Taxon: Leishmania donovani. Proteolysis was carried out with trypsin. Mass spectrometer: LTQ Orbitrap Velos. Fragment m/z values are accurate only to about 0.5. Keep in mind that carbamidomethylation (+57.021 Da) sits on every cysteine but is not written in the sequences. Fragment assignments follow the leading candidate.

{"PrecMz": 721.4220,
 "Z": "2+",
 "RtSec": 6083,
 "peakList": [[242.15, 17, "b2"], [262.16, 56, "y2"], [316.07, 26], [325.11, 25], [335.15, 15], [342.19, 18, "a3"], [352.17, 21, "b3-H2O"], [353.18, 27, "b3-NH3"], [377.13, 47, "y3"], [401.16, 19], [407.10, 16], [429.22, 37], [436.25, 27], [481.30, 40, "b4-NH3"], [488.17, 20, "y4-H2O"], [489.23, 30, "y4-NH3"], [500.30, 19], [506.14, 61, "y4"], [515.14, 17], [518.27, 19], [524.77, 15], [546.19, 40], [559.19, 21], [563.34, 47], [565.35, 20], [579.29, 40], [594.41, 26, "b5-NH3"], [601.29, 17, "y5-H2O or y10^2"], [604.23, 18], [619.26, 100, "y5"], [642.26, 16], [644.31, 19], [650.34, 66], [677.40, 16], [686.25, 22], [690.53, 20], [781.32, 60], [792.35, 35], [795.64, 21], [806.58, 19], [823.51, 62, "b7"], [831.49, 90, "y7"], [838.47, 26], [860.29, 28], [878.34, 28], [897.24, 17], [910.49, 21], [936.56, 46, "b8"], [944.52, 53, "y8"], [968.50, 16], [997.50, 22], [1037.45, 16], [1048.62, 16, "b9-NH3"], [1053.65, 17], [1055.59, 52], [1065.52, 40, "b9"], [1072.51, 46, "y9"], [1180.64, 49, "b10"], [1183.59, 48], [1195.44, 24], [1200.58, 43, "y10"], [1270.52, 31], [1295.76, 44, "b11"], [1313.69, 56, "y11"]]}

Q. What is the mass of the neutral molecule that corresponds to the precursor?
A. Subtract 1.00728 from the m/z and multiply the result by 2: 1440.829 Da.

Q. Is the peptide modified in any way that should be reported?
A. Nope.

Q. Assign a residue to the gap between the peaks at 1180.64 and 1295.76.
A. The distance between the peaks is 115.12, which fits the residue mass of aspartate (D), 115.03.

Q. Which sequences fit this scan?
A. KLQQLIVIEDDK
How sure: secure, 99%

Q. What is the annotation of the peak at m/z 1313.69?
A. m/z 1313.69 is y11: the last 11 residues (LQQLIVIEDDK), charge 1+.

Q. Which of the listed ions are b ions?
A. b2, b7, b8, b9, b10 and b11.